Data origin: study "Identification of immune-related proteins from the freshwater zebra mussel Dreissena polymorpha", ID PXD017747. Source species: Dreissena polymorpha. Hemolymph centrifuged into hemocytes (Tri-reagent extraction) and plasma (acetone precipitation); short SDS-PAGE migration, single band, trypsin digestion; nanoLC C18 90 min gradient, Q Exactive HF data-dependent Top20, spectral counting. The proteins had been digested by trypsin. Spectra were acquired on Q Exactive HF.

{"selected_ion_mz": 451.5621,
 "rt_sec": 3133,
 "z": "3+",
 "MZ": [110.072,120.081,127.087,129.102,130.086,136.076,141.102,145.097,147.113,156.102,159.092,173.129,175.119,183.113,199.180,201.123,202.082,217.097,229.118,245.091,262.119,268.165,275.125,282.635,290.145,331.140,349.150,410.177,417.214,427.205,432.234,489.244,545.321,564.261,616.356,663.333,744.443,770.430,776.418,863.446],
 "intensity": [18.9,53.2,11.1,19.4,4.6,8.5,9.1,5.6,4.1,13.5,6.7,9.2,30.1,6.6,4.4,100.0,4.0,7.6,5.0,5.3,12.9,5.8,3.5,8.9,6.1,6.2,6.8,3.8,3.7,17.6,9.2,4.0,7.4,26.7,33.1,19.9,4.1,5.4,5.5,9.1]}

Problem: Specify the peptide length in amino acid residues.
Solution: It has 11 residues.

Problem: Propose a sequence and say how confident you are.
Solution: DIFNSLVHHDR (confidence 0.99)

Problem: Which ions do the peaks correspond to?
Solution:
175.119 → y1
290.145 → y2
427.205 → y3
564.261 → y4
282.635 → y4 2+
663.333 → y5
776.418 → y6
863.446 → y7
432.234 → y7 2+
489.244 → y8 2+
229.118 → b2
410.177 → y3-NH3
201.123 → a2
202.082 → int NS
262.119 → int FN
275.125 → int HH
331.140 → int FNS-H2O
349.150 → int FNS
110.072 → H immonium
120.081 → F immonium

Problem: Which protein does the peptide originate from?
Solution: Alpha-1,4 glucan phosphorylase (DPMN_089197, A0A9D4KVI1), residues 680 to 690.

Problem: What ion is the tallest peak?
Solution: At m/z 201.123 the ion is a2, which denotes the first 2 residues (DI), charge 1+, minus CO.

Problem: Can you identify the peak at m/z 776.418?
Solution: m/z 776.418 is y6: the last 6 residues (LVHHDR), charge 1+.

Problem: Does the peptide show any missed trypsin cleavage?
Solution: Zero missed sites.